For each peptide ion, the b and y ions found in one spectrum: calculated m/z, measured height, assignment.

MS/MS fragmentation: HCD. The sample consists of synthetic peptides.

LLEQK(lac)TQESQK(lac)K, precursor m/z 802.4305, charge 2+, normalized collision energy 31
147.1128 | 30 <y1>; 227.1754 | 77 <b2>; 347.2289 | 42 <y2>; 356.2180 | 20 <b3>; 410.2140 | 1 <y6 2+>
460.7378 | 1 <y7 2+>; 475.2875 | 15 <y3>; 484.2766 | 12 <b4>; 560.7958 | 12 <y8 2+>; 562.3195 | 60 <y4>
624.8251 | 9 <y9 2+>; 684.3926 | 13 <b5>; 689.3464 | 2 <y10 2+>; 691.3621 | 35 <y5>; 745.8885 | 3 <y11 2+>
819.4207 | 33 <y6>; 913.4989 | 1 <b7>; 920.4683 | 100 <y7>; 1042.5415 | 4 <b8>; 1120.5845 | 51 <y8>
1129.5735 | 2 <b9>; 1248.6431 | 21 <y9>; 1257.6321 | 2 <b10>; 1377.6857 | 41 <y10>; 1457.7482 | 1 <b11>
1490.7697 | 2 <y11>

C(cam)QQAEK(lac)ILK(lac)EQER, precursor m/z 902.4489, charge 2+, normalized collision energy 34
175.1190 | 24 <y1>; 304.1616 | 8 <y2>; 432.2201 | 26 <y3>; 561.2627 | 45 <y4>; 761.3788 | 67 <y5>
874.4629 | 100 <y6>; 987.5469 | 72 <y7>; 1187.6631 | 62 <y8>; 1316.7056 | 78 <y9>; 1387.7427 | 80 <y10>
1515.8013 | 44 <y11>

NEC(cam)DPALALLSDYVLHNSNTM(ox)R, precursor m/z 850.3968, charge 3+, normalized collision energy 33
175.1190 | 13 <y1>; 212.1047 | 1 <y3 2+>; 244.0928 | 100 <b2>; 322.1544 | 3 <y2>; 423.2020 | 4 <y3>
438.1931 | 11 <y7 2+>; 494.7351 | 8 <y8 2+>; 537.2449 | 4 <y4>; 544.2693 | 3 <y9 2+>; 624.2770 | 19 <y5>
625.8010 | 12 <y10 2+>; 683.3145 | 6 <y11 2+>; 726.8304 | 26 <y12 2+>; 738.3199 | 47 <y6>; 783.3725 | 30 <y13 2+>
839.9145 | 31 <y14 2+>; 875.3788 | 51 <y7>; 875.4330 | 20 <y15 2+>; 931.9751 | 28 <y16 2+>; 967.4937 | 14 <y17 2+>
988.4629 | 59 <y8>; 1016.0200 | 67 <y18 2+>; 1073.5334 | 13 <y19 2+>; 1087.5312 | 25 <y9>; 1250.5946 | 25 <y10>
1365.6216 | 20 <y11>; 1452.6536 | 54 <y12>; 1565.7377 | 30 <y13>; 1678.8218 | 15 <y14>; 1749.8589 | 10 <y15>
1862.9429 | 2 <y16>

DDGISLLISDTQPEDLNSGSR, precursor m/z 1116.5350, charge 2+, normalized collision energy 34
175.1190 | 100 <y1>; 633.3315 | 58 <y6>; 974.4537 | 100 <y9>; 1203.5601 | 44 <y11>; 1318.5869 | 34 <y12>
1405.6190 | 93 <y13>; 1518.7030 | 59 <y14>

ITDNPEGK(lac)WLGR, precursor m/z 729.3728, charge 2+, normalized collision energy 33
175.1190 | 24 <y1>; 215.1390 | 18 <b2>; 232.1404 | 24 <y2>; 330.1660 | 34 <b3>; 345.2245 | 14 <y3>
444.2089 | 5 <b4>; 459.2456 | 1 <y7 2+>; 507.7720 | 34 <y8 2+>; 531.3038 | 25 <y4>; 564.7935 | 2 <y9 2+>
727.3257 | 1 <b7>; 731.4199 | 10 <y5>; 788.4413 | 40 <y6>; 917.4839 | 21 <y7>; 1014.5367 | 100 <y8>
1128.5796 | 21 <y9>; 1226.6052 | 3 <b10>; 1243.6066 | 29 <y10>; 1344.6543 | 10 <y11>

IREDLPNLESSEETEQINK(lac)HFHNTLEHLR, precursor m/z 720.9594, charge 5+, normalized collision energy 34
175.1190 | 27 <y1>; 288.2030 | 5 <y2>; 362.7030 | 8 <b6 2+>; 419.7245 | 15 <b7 2+>; 425.2619 | 10 <y3>
476.2665 | 11 <b8 2+>; 514.2620 | 55 <b4>; 540.7878 | 3 <b9 2+>; 554.3045 | 10 <y4>; 584.3038 | 6 <b10 2+>
627.3461 | 98 <b5>; 652.3364 | 18 <y10 2+>; 663.3414 | 4 <y15 3+>; 667.3886 | 5 <y5>; 697.0240 | 8 <y16 3+>
752.3944 | 11 <y11 2+>; 768.4363 | 11 <y6>; 783.0524 | 4 <y18 3+>; 809.4158 | 39 <y12 2+>; 812.0630 | 7 <y19 3+>
812.3943 | 9 <b20 3+>; 838.4418 | 100 <b7>; 841.0737 | 4 <y20 3+>; 865.9579 | 42 <y13 2+>; 882.4792 | 20 <y7>
929.9872 | 25 <y14 2+>; 951.5258 | 16 <b8>; 994.5085 | 27 <y15 2+>; 1019.5381 | 20 <y8>; 1045.0323 | 41 <y16 2+>
1080.5684 | 7 <b9>; 1109.5536 | 20 <y17 2+>; 1166.6066 | 12 <y9>; 1167.6005 | 12 <b10>; 1174.0750 | 6 <y18 2+>
1217.5909 | 6 <y19 2+>; 1218.0879 | 6 <b20 2+>; 1261.1069 | 6 <y20 2+>; 1303.6654 | 7 <y10>

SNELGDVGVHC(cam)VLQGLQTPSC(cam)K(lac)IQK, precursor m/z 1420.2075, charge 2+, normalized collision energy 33
275.1714 | 51 <y2>; 331.1248 | 96 <b3>; 388.2554 | 59 <y3>; 588.3715 | 37 <y4>; 616.2573 | 43 <b6>
772.3472 | 43 <b8>; 871.4156 | 35 <b9>; 1008.4745 | 100 <b10>; 1331.6987 | 43 <y11>; 1459.7573 | 66 <y12>
1565.7377 | 68 <b15>